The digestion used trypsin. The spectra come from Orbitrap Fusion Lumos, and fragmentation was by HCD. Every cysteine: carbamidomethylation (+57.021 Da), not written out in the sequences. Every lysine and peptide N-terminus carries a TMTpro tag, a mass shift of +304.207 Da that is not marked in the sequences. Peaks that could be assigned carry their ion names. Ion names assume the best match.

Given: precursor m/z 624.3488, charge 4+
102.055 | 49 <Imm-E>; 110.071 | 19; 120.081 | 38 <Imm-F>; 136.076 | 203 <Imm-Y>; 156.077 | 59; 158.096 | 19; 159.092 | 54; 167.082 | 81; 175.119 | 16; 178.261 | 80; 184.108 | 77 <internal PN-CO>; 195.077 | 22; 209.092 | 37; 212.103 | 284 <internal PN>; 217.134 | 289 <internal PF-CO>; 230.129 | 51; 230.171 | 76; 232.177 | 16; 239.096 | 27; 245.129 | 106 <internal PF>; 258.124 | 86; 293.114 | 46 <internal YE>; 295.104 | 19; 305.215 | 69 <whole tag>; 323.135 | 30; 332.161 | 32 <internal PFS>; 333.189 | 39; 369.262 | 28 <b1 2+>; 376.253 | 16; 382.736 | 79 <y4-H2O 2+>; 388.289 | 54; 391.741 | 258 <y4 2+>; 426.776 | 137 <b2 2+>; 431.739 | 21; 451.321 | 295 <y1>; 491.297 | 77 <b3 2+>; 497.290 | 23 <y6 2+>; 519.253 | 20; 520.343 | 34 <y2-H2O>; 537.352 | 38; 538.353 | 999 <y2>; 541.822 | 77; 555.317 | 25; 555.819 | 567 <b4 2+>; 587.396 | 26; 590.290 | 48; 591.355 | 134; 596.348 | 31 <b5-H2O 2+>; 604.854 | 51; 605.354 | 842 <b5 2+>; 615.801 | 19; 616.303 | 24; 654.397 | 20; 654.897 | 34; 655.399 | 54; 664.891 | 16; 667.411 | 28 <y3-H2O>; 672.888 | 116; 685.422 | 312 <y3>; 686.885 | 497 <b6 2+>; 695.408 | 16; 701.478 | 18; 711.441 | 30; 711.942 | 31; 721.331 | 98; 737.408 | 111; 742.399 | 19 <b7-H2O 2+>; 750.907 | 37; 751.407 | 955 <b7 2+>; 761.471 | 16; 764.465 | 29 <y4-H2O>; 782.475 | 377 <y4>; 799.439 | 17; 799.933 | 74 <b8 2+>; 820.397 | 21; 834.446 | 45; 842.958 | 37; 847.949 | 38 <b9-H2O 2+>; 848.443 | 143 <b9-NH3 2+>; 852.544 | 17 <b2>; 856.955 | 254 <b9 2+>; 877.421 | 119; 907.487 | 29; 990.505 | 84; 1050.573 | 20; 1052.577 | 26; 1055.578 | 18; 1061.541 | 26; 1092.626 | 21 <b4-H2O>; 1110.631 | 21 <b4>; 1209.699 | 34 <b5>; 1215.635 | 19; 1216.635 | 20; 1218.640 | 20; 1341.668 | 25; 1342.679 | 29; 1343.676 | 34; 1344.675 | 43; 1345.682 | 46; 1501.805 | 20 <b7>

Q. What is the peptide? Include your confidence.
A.
1) KDEEVYEPNPFSK | 99%

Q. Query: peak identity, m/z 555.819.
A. At m/z 555.819 the ion is b4 2+, which denotes the first 4 residues (KDEE), charge 2+.

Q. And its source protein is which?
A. Muscular LMNA-interacting protein (Mlip, Q5FW52), residues 856 to 868.

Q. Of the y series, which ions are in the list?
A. y1, y2, y3, y4 and y6.